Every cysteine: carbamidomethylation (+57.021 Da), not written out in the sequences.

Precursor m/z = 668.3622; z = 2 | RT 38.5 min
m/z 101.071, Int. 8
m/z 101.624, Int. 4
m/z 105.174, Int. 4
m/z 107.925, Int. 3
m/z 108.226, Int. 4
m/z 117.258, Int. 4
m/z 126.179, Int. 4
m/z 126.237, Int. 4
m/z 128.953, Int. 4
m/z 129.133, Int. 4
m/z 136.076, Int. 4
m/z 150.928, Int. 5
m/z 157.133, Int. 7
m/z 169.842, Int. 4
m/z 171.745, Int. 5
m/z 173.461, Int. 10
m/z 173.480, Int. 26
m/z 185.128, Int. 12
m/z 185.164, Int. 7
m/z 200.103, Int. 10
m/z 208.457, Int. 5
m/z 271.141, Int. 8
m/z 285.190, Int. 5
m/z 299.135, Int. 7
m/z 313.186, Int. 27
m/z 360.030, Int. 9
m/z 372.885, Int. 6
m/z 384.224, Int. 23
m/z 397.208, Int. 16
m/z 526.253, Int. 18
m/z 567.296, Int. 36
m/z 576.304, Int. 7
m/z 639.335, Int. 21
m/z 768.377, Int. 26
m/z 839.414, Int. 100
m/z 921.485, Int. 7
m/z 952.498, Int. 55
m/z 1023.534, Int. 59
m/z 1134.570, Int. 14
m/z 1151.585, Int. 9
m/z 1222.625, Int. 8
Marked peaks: 397.21 y3, 526.25 y4, 639.34 y5, 768.38 y6, 839.41 y7, 952.50 y8, 1023.53 y9, 1151.59 y10, 576.30 y10++, 1222.63 y11, 185.13 b2, 313.19 b3, 384.22 b4, 1134.57 y10-NH3, 567.30 y10-H2O++, 157.13 a2, 285.19 a3, 200.10 int(AQ), 271.14 int(AQA), 101.07 immonium Q, 136.08 immonium Y
Call: LAQAIAEIEYSK - almost certain
Modified residues: none
Chemical formula: C60H98N14O20
Theoretical neutral mass: 1334.7082 Da
Error: +1.2 ppm
Matched intensity: 79%
Cleavages seen: 9 of 11
Protein match: Guanylate kinase (guk1, B6K7X5)
Taxon: Schizosaccharomyces japonicus
Observed mass: 1334.710 Da
Order not fixed by the main ion series: Y10-K12

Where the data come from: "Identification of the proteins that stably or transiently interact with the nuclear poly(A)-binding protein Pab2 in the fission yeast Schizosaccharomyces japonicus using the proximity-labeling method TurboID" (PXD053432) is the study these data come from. Sample source (organism): Schizosaccharomyces japonicus. Sample conditions: material: vegetative cells; genotype: parental strain (untagged); treatment: no bait (parental control); extract: streptavidin enrichment of biotinylated proteins. Enzymatic digestion was performed using trypsin. Mass spectrometer: Orbitrap Fusion. Fragmentation method: HCD.